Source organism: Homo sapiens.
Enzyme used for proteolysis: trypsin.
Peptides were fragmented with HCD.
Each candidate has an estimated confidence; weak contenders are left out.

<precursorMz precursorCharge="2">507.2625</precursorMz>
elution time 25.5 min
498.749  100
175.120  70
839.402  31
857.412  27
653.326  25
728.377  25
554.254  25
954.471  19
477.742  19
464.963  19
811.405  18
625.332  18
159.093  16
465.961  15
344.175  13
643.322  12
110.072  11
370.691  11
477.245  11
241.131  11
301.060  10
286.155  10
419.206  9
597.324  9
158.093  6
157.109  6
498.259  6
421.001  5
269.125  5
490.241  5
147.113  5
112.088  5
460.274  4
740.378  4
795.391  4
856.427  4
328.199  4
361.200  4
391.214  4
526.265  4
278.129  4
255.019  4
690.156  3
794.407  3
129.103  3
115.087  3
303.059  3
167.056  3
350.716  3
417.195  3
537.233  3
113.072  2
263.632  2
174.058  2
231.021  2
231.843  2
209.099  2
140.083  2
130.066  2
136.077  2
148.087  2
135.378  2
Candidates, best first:
1. REMHVWR	99%
Chemical formula: C44H68N16O10S
Theoretical neutral mass: 1012.5025 Da
Error: +7.8 ppm
Source protein: Activity-regulated cytoskeleton-associated protein (ARC, Q7LC44)
Location: 111-117
Measured neutral mass: 1012.510 Da
Order taken from the database: none
Peak assignments: 110.07 -> imm H; 112.09 -> imm R-NH3; 157.11 -> y(1)-H2O; 158.09 -> y(1)-NH3; 159.09 -> imm W; 175.12 -> y(1); 269.13 -> b(2)-NH3; 286.16 -> b(2); 344.18 -> y(2)-NH3; 361.20 -> y(2); 417.20 -> b(3); 460.27 -> y(3); 498.26 -> parent-H2O(2+); 498.75 -> parent-NH3(2+); 537.23 -> b(4)-NH3; 554.25 -> b(4); 597.32 -> y(4); 625.33 -> a(5); 653.33 -> b(5); 728.38 -> y(5); 811.41 -> a(6); 839.40 -> b(6); 857.41 -> y(6)